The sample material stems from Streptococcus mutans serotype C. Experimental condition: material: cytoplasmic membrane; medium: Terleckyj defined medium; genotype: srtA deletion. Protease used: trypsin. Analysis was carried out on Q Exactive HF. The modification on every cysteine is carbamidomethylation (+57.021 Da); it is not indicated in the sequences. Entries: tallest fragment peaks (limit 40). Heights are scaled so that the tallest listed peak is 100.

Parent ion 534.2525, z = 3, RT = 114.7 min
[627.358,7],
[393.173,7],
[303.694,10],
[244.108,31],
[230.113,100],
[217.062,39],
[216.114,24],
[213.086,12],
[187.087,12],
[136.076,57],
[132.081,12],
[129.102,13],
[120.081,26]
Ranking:
  GWFNPGSVSYIYPN (60%)
Fragment annotation: 230.113 (y2) | 393.173 (y3) | 244.108 (b2) | 213.086 (y2-NH3) | 216.114 (a2) | 120.081 (imm(F)) | 136.076 (imm(Y))